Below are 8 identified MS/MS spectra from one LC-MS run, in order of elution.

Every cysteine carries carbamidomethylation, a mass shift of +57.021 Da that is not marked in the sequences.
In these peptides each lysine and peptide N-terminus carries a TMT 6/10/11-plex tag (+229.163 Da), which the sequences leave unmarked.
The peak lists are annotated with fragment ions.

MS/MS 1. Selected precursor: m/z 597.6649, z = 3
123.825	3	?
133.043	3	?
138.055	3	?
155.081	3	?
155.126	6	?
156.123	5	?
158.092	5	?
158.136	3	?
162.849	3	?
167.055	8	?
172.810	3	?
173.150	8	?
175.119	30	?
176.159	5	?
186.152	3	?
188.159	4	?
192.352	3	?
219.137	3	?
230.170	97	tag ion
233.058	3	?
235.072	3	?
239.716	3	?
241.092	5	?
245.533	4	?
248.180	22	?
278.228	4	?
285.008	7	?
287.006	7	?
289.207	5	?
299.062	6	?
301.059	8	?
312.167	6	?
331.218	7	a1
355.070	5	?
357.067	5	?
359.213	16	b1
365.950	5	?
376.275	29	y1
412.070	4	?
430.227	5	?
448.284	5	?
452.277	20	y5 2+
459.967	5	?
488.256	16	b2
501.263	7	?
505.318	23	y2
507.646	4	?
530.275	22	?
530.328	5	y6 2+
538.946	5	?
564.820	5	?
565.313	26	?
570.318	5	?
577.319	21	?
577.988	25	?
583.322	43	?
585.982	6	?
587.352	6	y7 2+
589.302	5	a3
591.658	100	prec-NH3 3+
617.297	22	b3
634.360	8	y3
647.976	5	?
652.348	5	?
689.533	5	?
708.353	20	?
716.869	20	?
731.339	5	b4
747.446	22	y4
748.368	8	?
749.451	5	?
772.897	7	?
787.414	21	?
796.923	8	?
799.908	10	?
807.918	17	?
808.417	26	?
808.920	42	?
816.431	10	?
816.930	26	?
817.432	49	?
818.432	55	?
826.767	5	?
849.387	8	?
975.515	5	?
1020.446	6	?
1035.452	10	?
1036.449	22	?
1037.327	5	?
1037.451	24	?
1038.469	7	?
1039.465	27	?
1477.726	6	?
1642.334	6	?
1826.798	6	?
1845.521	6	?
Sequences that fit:
1. EEENRRLEEK via the M+1 peak (firm)
Molecular formula: C69[13C]8H130N20[15N]2O26
Bond coverage: 9 of 9

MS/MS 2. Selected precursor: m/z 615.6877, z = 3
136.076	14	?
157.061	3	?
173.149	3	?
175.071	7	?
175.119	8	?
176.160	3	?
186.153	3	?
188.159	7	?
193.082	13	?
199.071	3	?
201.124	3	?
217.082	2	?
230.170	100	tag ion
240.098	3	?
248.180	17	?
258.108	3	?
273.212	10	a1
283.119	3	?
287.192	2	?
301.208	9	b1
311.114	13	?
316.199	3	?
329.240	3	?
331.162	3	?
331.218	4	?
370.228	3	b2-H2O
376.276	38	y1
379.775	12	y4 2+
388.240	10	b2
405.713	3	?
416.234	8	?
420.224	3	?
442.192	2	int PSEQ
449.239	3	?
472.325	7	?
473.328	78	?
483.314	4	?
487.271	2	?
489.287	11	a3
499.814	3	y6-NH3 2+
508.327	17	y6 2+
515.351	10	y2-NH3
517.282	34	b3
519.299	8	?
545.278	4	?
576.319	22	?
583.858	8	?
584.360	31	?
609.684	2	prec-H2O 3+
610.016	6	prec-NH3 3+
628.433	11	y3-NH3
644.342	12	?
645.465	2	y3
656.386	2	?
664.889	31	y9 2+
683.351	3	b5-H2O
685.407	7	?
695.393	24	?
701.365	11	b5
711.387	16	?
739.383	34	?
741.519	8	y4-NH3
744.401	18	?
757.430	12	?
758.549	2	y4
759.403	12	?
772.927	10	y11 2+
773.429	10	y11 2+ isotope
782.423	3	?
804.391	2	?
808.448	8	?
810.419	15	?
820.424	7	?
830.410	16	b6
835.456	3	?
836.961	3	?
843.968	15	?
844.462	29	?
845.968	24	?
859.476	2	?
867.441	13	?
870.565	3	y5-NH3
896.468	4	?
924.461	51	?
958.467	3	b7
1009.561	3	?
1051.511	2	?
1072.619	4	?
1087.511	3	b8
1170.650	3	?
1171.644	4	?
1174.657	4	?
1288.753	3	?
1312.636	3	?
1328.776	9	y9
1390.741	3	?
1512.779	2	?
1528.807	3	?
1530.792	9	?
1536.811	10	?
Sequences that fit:
1. ASEPSEQELLRK (firm)
Molecular formula: C74[13C]8H139N19[15N]2O26
Bond coverage: 9 of 11

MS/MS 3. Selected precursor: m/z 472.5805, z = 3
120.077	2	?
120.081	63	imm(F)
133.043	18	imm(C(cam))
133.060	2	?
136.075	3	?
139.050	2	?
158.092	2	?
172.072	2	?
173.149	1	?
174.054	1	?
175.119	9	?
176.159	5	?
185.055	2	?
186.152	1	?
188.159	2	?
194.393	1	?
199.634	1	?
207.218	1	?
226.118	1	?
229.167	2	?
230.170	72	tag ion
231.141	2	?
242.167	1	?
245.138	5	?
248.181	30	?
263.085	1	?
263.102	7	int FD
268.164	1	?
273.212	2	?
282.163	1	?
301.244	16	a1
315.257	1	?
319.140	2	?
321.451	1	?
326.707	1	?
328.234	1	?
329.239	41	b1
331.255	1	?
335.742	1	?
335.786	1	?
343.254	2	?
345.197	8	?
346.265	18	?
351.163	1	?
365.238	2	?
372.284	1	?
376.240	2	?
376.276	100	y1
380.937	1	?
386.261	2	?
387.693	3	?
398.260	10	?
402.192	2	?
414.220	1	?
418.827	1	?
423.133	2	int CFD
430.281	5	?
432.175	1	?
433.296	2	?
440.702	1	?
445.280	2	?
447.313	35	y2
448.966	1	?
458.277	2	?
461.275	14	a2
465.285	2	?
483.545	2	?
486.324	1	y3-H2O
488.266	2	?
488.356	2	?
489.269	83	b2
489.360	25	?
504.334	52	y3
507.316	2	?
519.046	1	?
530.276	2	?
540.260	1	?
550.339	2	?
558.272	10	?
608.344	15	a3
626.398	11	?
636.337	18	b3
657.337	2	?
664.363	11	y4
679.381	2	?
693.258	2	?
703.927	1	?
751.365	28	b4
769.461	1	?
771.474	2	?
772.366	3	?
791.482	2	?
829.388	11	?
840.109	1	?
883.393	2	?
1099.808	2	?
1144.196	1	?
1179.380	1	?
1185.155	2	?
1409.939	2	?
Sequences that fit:
1. VCFDCGAK via the M+1 peak (firm)
Molecular formula: C55[13C]8H101N13[15N]2O17S2
Bond coverage: 7 of 7

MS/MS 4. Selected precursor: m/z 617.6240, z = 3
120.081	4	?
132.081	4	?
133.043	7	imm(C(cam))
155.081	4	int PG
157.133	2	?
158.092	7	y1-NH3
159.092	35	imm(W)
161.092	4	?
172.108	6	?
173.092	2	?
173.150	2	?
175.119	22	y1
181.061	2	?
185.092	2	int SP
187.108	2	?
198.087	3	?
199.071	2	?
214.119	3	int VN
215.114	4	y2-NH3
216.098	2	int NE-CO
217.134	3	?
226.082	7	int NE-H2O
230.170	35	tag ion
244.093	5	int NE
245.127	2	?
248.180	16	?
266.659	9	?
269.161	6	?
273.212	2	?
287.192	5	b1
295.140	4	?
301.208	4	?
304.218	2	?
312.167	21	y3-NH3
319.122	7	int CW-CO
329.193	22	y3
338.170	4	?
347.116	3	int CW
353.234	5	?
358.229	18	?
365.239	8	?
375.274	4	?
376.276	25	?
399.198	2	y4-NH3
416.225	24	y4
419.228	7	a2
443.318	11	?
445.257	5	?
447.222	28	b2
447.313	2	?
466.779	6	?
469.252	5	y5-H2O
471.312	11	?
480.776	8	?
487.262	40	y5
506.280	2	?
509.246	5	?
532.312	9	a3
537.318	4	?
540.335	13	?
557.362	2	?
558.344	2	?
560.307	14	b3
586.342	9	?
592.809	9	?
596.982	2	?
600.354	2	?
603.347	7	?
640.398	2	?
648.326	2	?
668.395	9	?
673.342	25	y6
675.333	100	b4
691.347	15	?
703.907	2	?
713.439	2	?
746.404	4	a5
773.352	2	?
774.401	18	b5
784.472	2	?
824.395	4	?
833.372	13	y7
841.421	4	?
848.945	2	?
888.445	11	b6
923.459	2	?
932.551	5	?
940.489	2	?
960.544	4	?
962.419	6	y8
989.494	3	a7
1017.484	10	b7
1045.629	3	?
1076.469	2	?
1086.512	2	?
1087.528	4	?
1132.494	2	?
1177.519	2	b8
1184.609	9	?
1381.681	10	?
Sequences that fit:
1. GCIDVNECWASPGR via the M+1 peak (firm)
Molecular formula: C74[13C]4H121N22[15N]O25S2
Bond coverage: 12 of 13

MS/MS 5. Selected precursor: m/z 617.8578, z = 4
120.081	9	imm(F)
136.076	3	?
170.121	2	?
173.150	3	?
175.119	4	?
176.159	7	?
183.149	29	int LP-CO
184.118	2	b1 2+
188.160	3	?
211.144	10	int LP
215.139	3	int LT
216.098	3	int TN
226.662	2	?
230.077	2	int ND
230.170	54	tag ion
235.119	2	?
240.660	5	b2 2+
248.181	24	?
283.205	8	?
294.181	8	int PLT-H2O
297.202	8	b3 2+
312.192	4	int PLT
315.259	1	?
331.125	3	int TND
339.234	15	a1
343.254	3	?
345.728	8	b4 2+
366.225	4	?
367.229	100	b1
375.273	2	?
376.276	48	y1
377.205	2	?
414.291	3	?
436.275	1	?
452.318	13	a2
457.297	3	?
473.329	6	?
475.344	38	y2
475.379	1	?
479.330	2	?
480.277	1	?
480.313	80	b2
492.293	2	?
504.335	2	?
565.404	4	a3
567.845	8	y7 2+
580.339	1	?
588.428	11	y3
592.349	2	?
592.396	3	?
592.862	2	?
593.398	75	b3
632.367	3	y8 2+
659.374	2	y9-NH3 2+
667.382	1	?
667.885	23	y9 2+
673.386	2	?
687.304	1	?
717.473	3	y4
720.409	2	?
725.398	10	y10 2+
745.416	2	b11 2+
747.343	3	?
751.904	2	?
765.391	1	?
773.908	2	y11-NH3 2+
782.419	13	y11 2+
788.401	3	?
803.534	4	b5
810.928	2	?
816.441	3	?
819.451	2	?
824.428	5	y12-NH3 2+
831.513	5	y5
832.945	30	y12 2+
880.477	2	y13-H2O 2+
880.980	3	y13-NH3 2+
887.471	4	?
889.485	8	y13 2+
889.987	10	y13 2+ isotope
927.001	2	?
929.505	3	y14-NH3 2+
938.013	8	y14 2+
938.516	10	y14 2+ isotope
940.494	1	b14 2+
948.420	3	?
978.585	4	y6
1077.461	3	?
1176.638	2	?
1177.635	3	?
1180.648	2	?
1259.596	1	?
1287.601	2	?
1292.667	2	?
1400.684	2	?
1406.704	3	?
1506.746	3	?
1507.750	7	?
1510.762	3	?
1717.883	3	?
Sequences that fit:
1. HILPLTNDAERFNEIVK via the M+1 peak (firm)
Molecular formula: C106[13C]8H185N27[15N]2O31
Bond coverage: 16 of 16

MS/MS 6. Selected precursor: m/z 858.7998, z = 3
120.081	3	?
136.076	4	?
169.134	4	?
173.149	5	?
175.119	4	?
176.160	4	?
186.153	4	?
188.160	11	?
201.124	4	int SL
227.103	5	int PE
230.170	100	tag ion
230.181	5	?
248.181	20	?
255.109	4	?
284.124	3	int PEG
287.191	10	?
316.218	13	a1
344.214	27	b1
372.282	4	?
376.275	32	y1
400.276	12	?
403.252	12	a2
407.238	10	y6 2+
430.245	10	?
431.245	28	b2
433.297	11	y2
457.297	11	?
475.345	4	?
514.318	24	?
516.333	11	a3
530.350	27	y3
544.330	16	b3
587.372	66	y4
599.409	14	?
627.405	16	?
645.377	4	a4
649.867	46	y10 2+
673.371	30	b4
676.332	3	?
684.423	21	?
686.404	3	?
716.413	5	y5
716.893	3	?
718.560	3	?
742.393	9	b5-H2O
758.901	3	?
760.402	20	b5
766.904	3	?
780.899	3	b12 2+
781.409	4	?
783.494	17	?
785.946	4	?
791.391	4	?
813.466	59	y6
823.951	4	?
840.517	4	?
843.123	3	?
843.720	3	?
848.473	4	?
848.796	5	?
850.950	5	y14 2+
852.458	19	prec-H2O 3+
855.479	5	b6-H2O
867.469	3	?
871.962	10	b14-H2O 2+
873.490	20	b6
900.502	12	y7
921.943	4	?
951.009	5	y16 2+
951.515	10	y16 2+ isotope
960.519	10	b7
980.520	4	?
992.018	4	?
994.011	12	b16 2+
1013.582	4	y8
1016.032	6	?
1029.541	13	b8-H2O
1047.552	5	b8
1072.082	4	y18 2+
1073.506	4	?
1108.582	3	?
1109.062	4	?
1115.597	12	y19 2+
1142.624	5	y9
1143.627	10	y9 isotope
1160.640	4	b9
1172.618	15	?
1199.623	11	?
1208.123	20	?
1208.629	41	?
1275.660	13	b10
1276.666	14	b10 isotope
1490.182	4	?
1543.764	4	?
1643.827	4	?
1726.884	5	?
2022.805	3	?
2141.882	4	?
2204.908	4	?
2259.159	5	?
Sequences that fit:
1. NSLESISSIDRELSPEGPGK via the M+1 peak (firm)
Molecular formula: C104[13C]8H187N27[15N]2O39
Bond coverage: 19 of 19

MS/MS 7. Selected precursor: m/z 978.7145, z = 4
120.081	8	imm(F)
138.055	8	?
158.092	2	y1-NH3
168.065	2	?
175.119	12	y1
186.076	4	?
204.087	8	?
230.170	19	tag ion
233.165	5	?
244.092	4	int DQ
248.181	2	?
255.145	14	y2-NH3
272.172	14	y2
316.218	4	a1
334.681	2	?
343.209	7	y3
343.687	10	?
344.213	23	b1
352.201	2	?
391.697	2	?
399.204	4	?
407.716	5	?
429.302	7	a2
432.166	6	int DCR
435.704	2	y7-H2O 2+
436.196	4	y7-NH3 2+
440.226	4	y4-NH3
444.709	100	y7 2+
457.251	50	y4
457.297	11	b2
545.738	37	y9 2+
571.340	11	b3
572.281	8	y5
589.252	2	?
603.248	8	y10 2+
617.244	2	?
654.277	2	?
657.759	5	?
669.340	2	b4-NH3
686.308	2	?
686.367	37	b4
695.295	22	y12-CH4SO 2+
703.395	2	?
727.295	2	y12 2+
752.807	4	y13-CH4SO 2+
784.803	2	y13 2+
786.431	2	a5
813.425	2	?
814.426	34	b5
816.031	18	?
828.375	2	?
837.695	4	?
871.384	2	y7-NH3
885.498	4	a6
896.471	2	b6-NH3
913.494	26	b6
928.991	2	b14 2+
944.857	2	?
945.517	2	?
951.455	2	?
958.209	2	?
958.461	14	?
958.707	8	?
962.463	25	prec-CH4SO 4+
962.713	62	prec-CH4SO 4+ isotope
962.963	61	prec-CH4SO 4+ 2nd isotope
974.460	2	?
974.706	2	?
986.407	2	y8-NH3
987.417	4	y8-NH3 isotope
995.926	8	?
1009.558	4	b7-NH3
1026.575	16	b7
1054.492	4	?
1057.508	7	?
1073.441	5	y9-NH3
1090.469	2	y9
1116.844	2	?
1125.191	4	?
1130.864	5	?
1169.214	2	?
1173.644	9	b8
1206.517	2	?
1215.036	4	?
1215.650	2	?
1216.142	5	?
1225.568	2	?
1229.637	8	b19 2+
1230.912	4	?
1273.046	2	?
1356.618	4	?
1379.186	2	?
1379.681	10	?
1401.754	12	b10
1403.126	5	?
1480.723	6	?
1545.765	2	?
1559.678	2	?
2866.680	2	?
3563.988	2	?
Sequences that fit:
1. NLNDQVLFIDQGNRPLFEDM[Oxidation]TDSDCRDNAPR via the M+1 peak (firm)
Molecular formula: C160[13C]4H257N48[15N]O58S2
Bond coverage: 20 of 30

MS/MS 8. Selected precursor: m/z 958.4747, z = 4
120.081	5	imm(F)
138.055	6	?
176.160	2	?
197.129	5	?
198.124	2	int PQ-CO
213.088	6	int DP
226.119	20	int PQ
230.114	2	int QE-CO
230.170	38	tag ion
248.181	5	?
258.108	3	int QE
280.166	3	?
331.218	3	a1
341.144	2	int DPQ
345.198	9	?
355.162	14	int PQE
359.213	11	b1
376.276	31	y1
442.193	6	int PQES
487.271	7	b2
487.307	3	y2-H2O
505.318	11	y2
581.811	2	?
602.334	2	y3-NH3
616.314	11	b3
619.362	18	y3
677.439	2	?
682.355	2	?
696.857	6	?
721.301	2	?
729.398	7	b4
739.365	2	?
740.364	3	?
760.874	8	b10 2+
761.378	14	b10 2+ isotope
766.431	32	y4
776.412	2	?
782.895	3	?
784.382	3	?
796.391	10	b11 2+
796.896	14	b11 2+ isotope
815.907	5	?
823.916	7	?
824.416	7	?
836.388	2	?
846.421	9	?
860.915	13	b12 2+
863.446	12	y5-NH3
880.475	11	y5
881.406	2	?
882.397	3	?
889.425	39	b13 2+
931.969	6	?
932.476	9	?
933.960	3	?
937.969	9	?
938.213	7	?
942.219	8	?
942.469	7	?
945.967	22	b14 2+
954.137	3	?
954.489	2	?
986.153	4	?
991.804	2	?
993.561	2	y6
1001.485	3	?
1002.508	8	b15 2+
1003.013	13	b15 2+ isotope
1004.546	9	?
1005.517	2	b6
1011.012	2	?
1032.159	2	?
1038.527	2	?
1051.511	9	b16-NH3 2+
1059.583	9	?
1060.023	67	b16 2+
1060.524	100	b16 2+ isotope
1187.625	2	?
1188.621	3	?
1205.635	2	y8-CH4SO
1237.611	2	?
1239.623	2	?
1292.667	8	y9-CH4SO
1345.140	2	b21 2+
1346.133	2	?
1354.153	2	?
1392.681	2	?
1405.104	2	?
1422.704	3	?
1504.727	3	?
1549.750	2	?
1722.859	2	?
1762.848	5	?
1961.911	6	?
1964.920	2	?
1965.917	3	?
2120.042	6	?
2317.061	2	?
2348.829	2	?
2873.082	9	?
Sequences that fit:
1. EQEIFERTEEAEGILDPQESEM[Oxidation]LNFNEK via the M+2 peak (good)
Molecular formula: C159[13C]8H260N38[15N]2O60S
Bond coverage: 19 of 27

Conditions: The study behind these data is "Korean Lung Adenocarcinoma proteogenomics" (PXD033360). Origin (species): Homo sapiens. Recorded for this sample: material: lung tissue; clinical group: never-smoker lung adenocarcinoma without EGFR or ALK alteration; extract: tryptic peptides, high-pH reversed-phase fraction, global proteome; fraction: 6. The digesting enzyme was trypsin. Run on Q Exactive, fragmented with HCD.